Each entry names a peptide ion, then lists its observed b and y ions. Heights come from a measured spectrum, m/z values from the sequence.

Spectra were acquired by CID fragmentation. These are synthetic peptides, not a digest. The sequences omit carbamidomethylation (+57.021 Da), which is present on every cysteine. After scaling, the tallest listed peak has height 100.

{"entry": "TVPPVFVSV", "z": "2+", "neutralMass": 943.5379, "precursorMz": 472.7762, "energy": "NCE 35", "mz_values": [740.434, 451.255, 744.429, 205.118, 641.366, 395.229, 304.187, 201.123, 494.297, 827.466, 647.376, 298.176], "intensity_values": [100, 82, 78, 56, 44, 36, 32, 31, 30, 23, 3, 2], "annotation": ["b7", "y4", "y7", "y2", "b6", "b4", "y3", "b2", "b5", "b8", "y6", "b3"]}

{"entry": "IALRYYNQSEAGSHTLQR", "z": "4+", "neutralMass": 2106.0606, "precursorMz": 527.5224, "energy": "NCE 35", "mz_values": [641.654, 665.333, 543.270, 435.233, 499.754, 511.775, 399.714, 607.300, 185.128, 603.959, 555.291, 664.321, 447.745, 497.571, 390.724, 619.812, 655.330, 362.516, 405.202, 443.216, 517.309, 780.440, 894.483], "intensity_values": [100, 45, 37, 17, 11, 9, 8, 8, 6, 6, 5, 5, 4, 4, 3, 3, 3, 2, 2, 2, 2, 2, 2], "annotation": ["y16 3+", "y17 3+", "y10 2+", "y8 2+", "y9 2+", "b8 2+", "y7 2+", "y11 2+", "b2", "y15 3+", "b9 2+", "y12 2+", "b7 2+", "y13 3+", "b6 2+", "b10 2+", "b11 2+", "y10 3+", "y11 3+", "y12 3+", "y4", "b6", "b7"]}

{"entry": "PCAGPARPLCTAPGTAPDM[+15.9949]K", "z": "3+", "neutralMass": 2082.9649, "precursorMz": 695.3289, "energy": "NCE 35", "mz_values": [913.948, 626.800, 832.387, 878.429, 895.919, 849.919, 678.313, 993.963, 675.326, 416.697, 294.148, 1252.593, 258.091, 506.228, 789.879, 591.281, 687.823, 540.758, 329.128, 582.755, 386.149, 754.361, 577.265, 710.340, 735.334, 920.477, 903.424, 969.437, 460.742, 554.239, 765.874, 1004.472, 452.216, 483.202, 639.297, 703.837, 801.392, 838.406, 355.674, 1080.508, 1164.502], "intensity_values": [100, 64, 64, 44, 34, 28, 27, 19, 17, 16, 15, 15, 14, 14, 13, 12, 12, 11, 7, 7, 6, 6, 5, 5, 5, 5, 4, 4, 3, 3, 3, 3, 2, 2, 2, 2, 2, 2, 1, 1, 1], "annotation": ["y18 2+", "b12 2+", "y8", "y17 2+", "b18 2+", "y16 2+", "y6", "y19 2+", "b13 2+", "y8 2+", "y2", "b12", "b2", "y4", "b16 2+", "b11 2+", "y13 2+", "b10 2+", "b3", "y11 2+", "b4", "b15 2+", "y5", "b7", "y7", "b9", "y9", "b19 2+", "b9 2+", "b6", "y14 2+", "y10", "y9 2+", "b5", "y12 2+", "b14 2+", "y15 2+", "b17 2+", "b7 2+", "b10", "y11"]}

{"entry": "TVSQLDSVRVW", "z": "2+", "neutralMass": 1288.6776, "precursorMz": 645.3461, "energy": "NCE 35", "mz_values": [545.288, 460.267, 761.394, 1085.595, 1089.569, 986.527, 543.301, 874.478, 304.166, 493.767, 529.298, 201.123, 830.425, 205.097, 559.335, 416.214, 594.822, 1002.537, 731.357], "intensity_values": [100, 26, 18, 17, 16, 14, 12, 9, 8, 8, 8, 6, 6, 5, 5, 2, 2, 2, 1], "annotation": ["y9 2+", "y3", "y6", "b10", "y9", "b9", "b10 2+", "y7", "y2", "b9 2+", "b5", "b2", "b8", "y1", "y4", "b4", "y10 2+", "y8", "b7"]}

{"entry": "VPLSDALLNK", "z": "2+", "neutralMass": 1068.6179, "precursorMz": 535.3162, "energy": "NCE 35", "mz_values": [485.782, 760.420, 873.504, 673.388, 970.557, 197.128, 558.361, 512.271, 261.156, 310.213, 374.240, 437.256, 487.324, 696.393, 809.477, 397.245], "intensity_values": [100, 19, 16, 5, 5, 4, 4, 3, 2, 2, 2, 2, 2, 2, 2, 1], "annotation": ["y9 2+", "y7", "y8", "y6", "y9", "b2", "y5", "b5", "y2", "b3", "y3", "y8 2+", "y4", "b7", "b8", "b4"]}

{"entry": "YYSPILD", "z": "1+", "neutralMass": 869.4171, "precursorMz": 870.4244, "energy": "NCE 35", "mz_values": [737.387, 457.266, 544.298, 624.303, 414.166, 707.361, 511.219], "intensity_values": [100, 77, 35, 26, 3, 2, 1], "annotation": ["b6", "y4", "y5", "b5", "b3", "y6", "b4"]}

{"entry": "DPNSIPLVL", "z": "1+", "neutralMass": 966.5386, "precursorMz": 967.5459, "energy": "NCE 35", "mz_values": [836.451, 441.307, 527.246, 737.383, 414.162, 554.391, 624.299, 755.466], "intensity_values": [100, 59, 31, 9, 4, 2, 2, 2], "annotation": ["b8", "y4", "b5", "b7", "b4", "y5", "b6", "y7"]}

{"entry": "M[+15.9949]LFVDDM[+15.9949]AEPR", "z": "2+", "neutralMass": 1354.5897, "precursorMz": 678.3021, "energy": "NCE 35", "mz_values": [948.409, 849.341, 1095.478, 408.195, 272.172, 1084.433, 261.127, 734.314, 507.264, 401.214, 622.291, 619.287, 472.251, 548.242, 955.390, 884.353, 737.317, 604.784, 1208.562, 1181.485], "intensity_values": [100, 86, 75, 64, 54, 49, 33, 21, 19, 12, 11, 9, 8, 8, 8, 6, 5, 2, 2, 1], "annotation": ["y8", "y7", "y9", "b3", "y2", "b9", "b2", "y6", "b4", "y3", "b5", "y5", "y4", "y9 2+", "b8", "b7", "b6", "y10 2+", "y10", "b10"]}

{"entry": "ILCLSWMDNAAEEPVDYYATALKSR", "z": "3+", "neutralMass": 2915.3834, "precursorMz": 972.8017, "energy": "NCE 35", "mz_values": [1209.057, 1072.579, 1165.542, 1006.982, 1345.615, 1265.600, 856.928, 949.468, 692.367, 821.410, 892.447, 756.888, 387.206, 909.515, 773.401, 904.442, 1204.549, 587.322, 1383.727, 594.306, 746.452, 1019.469, 1187.605, 500.290, 574.367, 1275.586, 455.261, 536.793, 643.841, 675.415, 1133.512, 1371.643, 1404.629, 1533.671, 1286.674, 1512.769, 1641.812], "intensity_values": [100, 90, 84, 57, 38, 37, 26, 25, 16, 14, 14, 9, 8, 8, 7, 6, 6, 5, 5, 4, 4, 4, 4, 3, 3, 3, 2, 2, 2, 2, 2, 2, 2, 2, 1, 1, 1], "annotation": ["y21 2+", "y9", "y20 2+", "y18 2+", "y23 2+", "y22 2+", "y15 2+", "y17 2+", "y12 2+", "y14 2+", "y16 2+", "y13 2+", "b3", "y8", "b6", "b7", "b10", "b5", "y12", "y10 2+", "y7", "b8", "y10", "b4", "y5", "b11", "y8 2+", "y9 2+", "y11 2+", "y6", "b9", "b24 2+", "b12", "b13", "y11", "y13", "y14"]}

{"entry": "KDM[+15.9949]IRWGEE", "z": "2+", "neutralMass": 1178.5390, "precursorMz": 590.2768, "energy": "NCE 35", "mz_values": [516.750, 1051.451, 936.424, 676.305, 789.389, 1032.493, 526.229, 660.350, 903.451, 452.229, 520.204, 244.129, 846.429, 334.124, 504.249, 277.103, 391.165, 423.718, 468.716], "intensity_values": [100, 44, 22, 15, 13, 13, 11, 11, 11, 9, 9, 6, 6, 4, 4, 2, 2, 2, 2], "annotation": ["b8 2+", "y8", "y7", "y5", "y6", "b8", "y8 2+", "b5", "b7", "b7 2+", "y4", "b2", "b6", "y3", "b4", "y2", "b3", "b6 2+", "y7 2+"]}

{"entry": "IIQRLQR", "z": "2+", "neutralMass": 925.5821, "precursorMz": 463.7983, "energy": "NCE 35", "mz_values": [752.478, 175.119, 416.262, 511.335, 407.256, 624.419, 227.175, 350.714, 303.178, 700.421, 286.685, 355.234, 572.363, 312.713], "intensity_values": [100, 57, 44, 25, 22, 21, 19, 19, 16, 12, 7, 6, 6, 4], "annotation": ["b6", "y1", "y3", "b4", "y6 2+", "b5", "b2", "y5 2+", "y2", "y5", "y4 2+", "b3", "y4", "b5 2+"]}